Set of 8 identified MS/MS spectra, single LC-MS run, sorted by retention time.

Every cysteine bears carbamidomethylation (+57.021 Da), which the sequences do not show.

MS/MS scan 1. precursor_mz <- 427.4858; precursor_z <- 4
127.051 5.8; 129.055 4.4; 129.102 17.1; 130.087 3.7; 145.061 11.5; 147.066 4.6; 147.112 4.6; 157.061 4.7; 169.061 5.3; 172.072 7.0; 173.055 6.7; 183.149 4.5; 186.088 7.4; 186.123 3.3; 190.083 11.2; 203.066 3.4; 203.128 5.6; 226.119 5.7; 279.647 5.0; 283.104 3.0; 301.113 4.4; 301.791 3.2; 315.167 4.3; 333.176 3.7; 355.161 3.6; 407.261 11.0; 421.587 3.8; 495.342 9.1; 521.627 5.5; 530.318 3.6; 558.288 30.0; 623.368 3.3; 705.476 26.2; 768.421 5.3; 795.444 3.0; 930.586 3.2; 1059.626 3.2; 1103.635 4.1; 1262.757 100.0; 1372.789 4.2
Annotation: 147.112 y(1) +K, 333.176 y(3) +EG, 558.288 y(5) +PQ, 279.647 y(5)++, 768.421 y(7) +PL, 1262.757 y(11), 421.587 y(11)+++, 521.627 y(14)+++ +DGQ, 145.061 b(2) +GS, 129.102 y(1)-H2O, 130.087 y(1)-NH3, 186.123 y(2)-H2O, 315.167 y(3)-H2O, 623.368 y(11)-NH3++, 127.051 b(2)-H2O, 173.055 int(DG), 186.088 int(GQ), 203.066 int(SD), 226.119 int(QP), 301.113 int(DGQ), 355.161 int(PQE), 495.342 int(PIRK), 705.476 int(PIRKPL)
Ranked matches:
- GSDGQPIRKPLPQEGK 90%

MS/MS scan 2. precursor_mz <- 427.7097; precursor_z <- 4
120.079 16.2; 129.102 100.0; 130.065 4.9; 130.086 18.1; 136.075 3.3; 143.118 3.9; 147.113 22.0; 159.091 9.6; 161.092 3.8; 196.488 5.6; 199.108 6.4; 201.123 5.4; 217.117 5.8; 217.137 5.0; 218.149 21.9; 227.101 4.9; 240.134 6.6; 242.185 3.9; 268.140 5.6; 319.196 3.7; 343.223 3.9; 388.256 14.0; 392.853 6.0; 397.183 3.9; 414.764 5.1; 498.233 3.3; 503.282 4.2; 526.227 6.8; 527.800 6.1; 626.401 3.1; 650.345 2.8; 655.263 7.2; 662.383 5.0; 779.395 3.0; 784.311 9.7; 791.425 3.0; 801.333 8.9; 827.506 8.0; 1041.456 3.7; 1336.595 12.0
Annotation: 147.113 y(1) +K, 218.149 y(2) +A, 388.256 y(4) +GL, 503.282 y(5) +D, 650.345 y(6) +F, 779.395 y(7) +E, 801.333 b(6), 129.102 y(1)-H2O, 130.086 y(1)-NH3, 201.123 y(2)-NH3, 268.140 b(2)-NH3, 397.183 b(3)-NH3, 526.227 b(4)-NH3, 655.263 b(5)-NH3, 784.311 b(6)-NH3, 1041.456 b(8)-NH3, 120.079 immonium F
Ranked matches:
- QREEEEKEFDGLAK 99%

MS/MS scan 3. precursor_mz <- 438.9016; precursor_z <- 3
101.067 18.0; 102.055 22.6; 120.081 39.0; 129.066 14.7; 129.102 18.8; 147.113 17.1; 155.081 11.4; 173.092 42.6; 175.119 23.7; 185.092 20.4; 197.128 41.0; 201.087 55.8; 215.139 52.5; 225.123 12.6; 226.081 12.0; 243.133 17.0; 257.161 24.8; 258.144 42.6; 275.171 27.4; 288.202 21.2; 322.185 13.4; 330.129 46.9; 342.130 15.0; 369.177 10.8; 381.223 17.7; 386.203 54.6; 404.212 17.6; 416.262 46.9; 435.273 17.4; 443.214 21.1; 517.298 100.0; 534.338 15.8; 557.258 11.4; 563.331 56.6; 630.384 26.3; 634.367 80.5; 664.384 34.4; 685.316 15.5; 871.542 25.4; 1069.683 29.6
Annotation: 147.113 y(1) +K, 275.171 y(2) +Q, 404.212 y(3) +E, 517.298 y(4) +L, 630.384 y(5) +L, 201.087 b(2) +AE, 330.129 b(3) +E, 443.214 b(4) +I, 557.258 b(5) +N, 685.316 b(6) +Q, 129.102 y(1)-H2O, 257.161 y(2)-H2O, 258.144 y(2)-NH3, 386.203 y(3)-H2O, 173.092 a(2), 215.139 int(EI-CO), 225.123 int(EI-H2O), 243.133 int(EI), 102.055 immonium E
Ranked matches:
- AEEINQLLEQK 99%

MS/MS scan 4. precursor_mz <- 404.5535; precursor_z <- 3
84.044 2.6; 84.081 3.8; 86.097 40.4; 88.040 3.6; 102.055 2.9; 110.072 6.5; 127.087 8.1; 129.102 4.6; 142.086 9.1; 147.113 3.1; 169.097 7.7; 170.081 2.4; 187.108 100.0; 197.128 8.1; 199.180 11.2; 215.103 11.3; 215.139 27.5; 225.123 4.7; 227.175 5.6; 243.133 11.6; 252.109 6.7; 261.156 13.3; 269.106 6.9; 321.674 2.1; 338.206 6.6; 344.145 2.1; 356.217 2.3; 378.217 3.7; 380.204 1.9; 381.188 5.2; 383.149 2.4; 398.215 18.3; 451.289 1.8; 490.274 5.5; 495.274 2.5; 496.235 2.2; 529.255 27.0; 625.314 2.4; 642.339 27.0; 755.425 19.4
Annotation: 147.113 y(1) +K, 261.156 y(2) +N, 398.215 y(3) +H, 529.255 y(4) +M, 642.339 y(5) +L, 321.674 y(5)++, 755.425 y(6) +L, 378.217 y(6)++, 215.103 b(2) +DV, 344.145 b(3) +E, 129.102 y(1)-H2O, 380.204 y(3)-H2O, 381.188 y(3)-NH3, 625.314 y(5)-NH3, 490.274 y(8)-H2O++, 88.040 a(1), 187.108 a(2), 199.180 int(LL-CO), 215.139 int(EL-CO), 225.123 int(EL-H2O), 227.175 int(LL), 243.133 int(EL), 252.109 int(HN), 269.106 int(MH), 338.206 int(ELL-H2O), 356.217 int(ELL), 383.149 int(MHN), 495.274 int(LLMH), 496.235 int(LMHN), 84.044 immonium E-H2O, 84.081 immonium K-NH3, 86.097 immonium L/I, 102.055 immonium E, 110.072 immonium H
Ranked matches:
- DVELLLMHNK 99%

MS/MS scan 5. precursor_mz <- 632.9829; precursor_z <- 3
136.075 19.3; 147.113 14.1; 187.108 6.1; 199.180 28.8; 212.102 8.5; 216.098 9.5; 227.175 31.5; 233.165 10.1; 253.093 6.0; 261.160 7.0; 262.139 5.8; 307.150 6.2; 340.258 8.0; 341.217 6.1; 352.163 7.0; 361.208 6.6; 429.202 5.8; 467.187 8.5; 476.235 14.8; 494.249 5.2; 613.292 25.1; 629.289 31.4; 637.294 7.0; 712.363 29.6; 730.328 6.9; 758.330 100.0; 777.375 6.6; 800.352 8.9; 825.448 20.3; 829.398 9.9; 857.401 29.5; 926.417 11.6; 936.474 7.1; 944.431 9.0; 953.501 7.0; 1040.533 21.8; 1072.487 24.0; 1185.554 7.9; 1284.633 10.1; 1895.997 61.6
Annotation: 147.113 y(1) +K, 262.139 y(2) +D, 361.208 y(3) +V, 476.235 y(4) +D, 613.292 y(5) +H, 307.150 y(5)++, 712.363 y(6) +V, 825.448 y(7) +L, 953.501 y(8) +Q, 1040.533 y(9) +S, 629.289 b(5), 758.330 b(6) +E, 857.401 b(7) +V, 429.202 b(7)++, 944.431 b(8) +S, 1072.487 b(9) +Q, 1284.633 b(11) +LV, 936.474 y(8)-NH3, 926.417 b(8)-H2O, 829.398 a(7), 187.108 int(VS), 216.098 int(SQ), 253.093 int(HD), 341.217 int(QLV), 352.163 int(VHD), 467.187 int(HDVD)
Ranked matches:
- REVEDEVSQLVHDVDK 99%

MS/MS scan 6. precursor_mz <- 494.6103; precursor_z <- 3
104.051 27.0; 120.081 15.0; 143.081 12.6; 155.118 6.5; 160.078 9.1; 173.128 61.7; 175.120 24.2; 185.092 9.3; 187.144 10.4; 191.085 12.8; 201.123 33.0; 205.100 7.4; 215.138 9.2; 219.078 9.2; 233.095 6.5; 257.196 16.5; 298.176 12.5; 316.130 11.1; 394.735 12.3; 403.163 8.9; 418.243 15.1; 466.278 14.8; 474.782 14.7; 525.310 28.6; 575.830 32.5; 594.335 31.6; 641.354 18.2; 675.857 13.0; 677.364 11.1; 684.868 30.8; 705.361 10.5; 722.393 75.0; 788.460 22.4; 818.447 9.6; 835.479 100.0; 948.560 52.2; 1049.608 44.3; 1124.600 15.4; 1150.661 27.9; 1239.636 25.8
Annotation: 175.120 y(1) +R, 466.278 y(3) +YK, 594.335 y(4) +Q, 722.393 y(5) +Q, 835.479 y(6) +L, 418.243 y(6)++, 948.560 y(7) +L, 474.782 y(7)++, 1049.608 y(8) +T, 525.310 y(8)++, 1150.661 y(9) +T, 575.830 y(9)++, 641.354 y(10)++ +M, 684.868 y(11)++ +S, 201.123 b(2) +LS, 705.361 y(5)-NH3, 818.447 y(6)-NH3, 675.857 y(11)-H2O++, 173.128 a(2), 187.144 int(TL-CO), 191.085 int(SM-CO), 205.100 int(MT-CO), 215.138 int(TL), 219.078 int(SM), 233.095 int(MT), 104.051 immonium M
Ranked matches:
- LSMTTLLQQYKR 99%

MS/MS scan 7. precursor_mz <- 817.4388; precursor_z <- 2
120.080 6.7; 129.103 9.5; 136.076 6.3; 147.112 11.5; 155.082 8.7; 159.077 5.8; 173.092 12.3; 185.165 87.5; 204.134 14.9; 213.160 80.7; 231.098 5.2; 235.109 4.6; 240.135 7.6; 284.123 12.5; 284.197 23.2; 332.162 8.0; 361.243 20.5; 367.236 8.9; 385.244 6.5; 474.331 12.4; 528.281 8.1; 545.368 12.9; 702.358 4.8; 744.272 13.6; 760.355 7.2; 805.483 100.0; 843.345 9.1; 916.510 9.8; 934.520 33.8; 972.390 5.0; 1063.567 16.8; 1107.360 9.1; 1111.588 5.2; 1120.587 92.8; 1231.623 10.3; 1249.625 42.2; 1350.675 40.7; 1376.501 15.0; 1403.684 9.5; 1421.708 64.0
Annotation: 147.112 y(1) +K, 361.243 y(3) +TL, 474.331 y(4) +L, 545.368 y(5) +A, 805.483 y(7) +PY, 934.520 y(8) +E, 1063.567 y(9) +E, 1120.587 y(10) +G, 1249.625 y(11) +E, 1350.675 y(12) +T, 1421.708 y(13) +A, 213.160 b(2) +IV, 284.197 b(3) +A, 385.244 b(4) +T, 129.103 y(1)-H2O, 916.510 y(8)-H2O, 1231.623 y(11)-H2O, 702.358 y(13)-H2O++, 367.236 b(4)-H2O, 185.165 a(2), 155.082 int(AT-H2O), 173.092 int(AT), 231.098 int(TE), 235.109 int(YA), 332.162 int(PYA), 136.076 immonium Y
Ranked matches:
- IVATEGEEPYALTLK 99%

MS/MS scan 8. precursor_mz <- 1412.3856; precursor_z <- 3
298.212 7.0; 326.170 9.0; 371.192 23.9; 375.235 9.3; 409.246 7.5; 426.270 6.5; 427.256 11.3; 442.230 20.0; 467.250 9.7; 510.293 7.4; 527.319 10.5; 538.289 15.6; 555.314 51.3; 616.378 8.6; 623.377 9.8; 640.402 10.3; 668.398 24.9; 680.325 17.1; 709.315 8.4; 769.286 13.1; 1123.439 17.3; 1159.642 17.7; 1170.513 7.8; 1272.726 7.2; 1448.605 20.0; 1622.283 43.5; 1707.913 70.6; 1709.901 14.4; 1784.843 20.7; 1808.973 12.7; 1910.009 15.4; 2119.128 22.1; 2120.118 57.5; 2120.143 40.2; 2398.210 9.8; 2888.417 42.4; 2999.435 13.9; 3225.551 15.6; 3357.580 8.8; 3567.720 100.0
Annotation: 375.235 y(3) +SLR, 616.378 y(6) +AAV, 1159.642 y(11), 1272.726 y(12) +I, 1707.913 y(17), 1808.973 y(18) +T, 1910.009 y(19) +T, 2120.143 y(21) +PL, 2398.210 y(23) +YD, 2888.417 y(27), 3357.580 y(31), 3567.720 y(33) +PI, 298.212 b(3) +LAL, 426.270 b(4) +Q, 555.314 b(5) +E, 668.398 b(6) +I, 2999.435 y(28)-NH3, 3225.551 y(30)-NH3, 409.246 b(4)-NH3, 538.289 b(5)-NH3, 527.319 a(5), 640.402 a(6), 326.170 int(PID), 371.192 int(LQE), 442.230 int(ALQE), 510.293 int(PLTTP), 680.325 int(PIDPEQ), 769.286 int(PMFDYD)
Ranked matches:
- LALQEIPIDPEQPMFDYDPLTTPGGSHITNQSIAAVSLR 90%

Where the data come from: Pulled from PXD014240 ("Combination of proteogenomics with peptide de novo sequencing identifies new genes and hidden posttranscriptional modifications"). Sample source (organism): Sordaria macrospora. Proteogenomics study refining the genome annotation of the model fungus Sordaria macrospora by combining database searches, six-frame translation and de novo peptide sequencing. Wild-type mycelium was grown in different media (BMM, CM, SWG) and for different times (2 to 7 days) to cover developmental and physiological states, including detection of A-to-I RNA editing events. The sample: strain: R19027 (wild type); genotype: wild type; genome: PRJNA391581; material: mycelium; time: 7 days; medium: BMM liquid medium; method: trypsin digestion, pH 8. enzyme=trypsin.